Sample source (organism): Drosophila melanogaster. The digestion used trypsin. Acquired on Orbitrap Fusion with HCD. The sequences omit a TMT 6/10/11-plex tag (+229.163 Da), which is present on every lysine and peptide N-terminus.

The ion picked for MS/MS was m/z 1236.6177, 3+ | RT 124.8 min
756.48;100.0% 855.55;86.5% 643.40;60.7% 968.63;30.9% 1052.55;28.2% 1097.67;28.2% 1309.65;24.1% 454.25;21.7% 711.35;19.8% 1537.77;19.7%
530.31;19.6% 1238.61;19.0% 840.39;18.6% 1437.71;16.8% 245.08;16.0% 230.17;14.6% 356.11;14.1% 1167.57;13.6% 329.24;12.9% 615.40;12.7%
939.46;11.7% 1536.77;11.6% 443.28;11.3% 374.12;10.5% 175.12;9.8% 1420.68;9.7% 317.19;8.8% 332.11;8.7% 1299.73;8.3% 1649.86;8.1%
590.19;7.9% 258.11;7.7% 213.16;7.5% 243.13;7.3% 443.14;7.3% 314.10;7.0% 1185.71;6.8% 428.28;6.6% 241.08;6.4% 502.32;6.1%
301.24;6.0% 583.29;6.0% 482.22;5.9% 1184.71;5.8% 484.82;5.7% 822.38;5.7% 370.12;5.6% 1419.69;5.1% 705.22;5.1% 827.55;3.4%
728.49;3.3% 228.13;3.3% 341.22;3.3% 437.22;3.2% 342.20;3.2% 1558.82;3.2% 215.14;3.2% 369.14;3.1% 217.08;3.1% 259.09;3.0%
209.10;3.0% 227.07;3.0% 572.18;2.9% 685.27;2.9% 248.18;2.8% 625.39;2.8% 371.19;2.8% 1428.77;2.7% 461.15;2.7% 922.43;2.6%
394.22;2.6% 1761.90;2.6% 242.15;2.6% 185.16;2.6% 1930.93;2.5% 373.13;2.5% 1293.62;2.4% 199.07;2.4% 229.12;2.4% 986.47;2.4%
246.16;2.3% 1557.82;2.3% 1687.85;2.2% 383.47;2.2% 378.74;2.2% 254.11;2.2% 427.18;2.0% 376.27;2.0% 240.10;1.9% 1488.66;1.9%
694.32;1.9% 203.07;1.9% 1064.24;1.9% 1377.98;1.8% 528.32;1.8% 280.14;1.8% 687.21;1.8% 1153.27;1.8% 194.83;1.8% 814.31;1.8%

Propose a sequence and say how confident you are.
1) VNSLIVLESDEEEDEQLVQAADLVEQEHAAR (confidence 99%)

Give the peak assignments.
175.12 = y1 | 185.16 = int. IV-CO | 199.07 = int. ES-H2O | 203.07 = int. SD | 209.10 = int. HA | 213.16 = int. IV | 215.14 = int. LE-CO | 217.08 = int. ES | 227.07 = int. DE-H2O | 228.13 = int. VQ | 229.12 = int. DL | 230.17 = intact tag | 240.10 = int. EQ-H2O | 241.08 = int. EE-H2O | 242.15 = int. QL | 243.13 = int. LE | 245.08 = int. DE | 246.16 = y2 | 258.11 = int. EQ | 259.09 = int. EE | 280.14 = int. HAA | 301.24 = a1 | 314.10 = int. ESD-H2O | 317.19 = y3 | 329.24 = b1 | 332.11 = int. ESD | 341.22 = int. QLV | 342.20 = int. VLE | 356.11 = int. DEE-H2O | 371.19 = int. EQL | 373.13 = int. DEQ | 374.12 = int. DEE | 437.22 = y4-NH3 | 443.28 = b2 | 454.25 = y4 | 461.15 = int. ESDE | 502.32 = a3 | 530.31 = b3 | 583.29 = y5 | 615.40 = a4 | 625.39 = b4-H2O | 643.40 = b4 | 694.32 = y6-NH3 | 711.35 = y6 | 728.49 = a5 | 756.48 = b5 | 822.38 = y7-H2O | 827.55 = a6 | 840.39 = y7 | 855.55 = b6 | 922.43 = y8-NH3 | 939.46 = y8 | 968.63 = b7 | 1052.55 = y9 | 1097.67 = b8 | 1167.57 = y10 | 1184.71 = b9 | 1185.71 = b9 13C | 1238.61 = y11 | 1299.73 = b10 | 1309.65 = y12 | 1419.69 = y13-H2O | 1420.68 = y13-NH3 | 1428.77 = b11 | 1437.71 = y13 | 1536.77 = y14 | 1537.77 = y14 13C | 1557.82 = b12 | 1558.82 = b12 13C | 1649.86 = y15 | 1930.93 = b15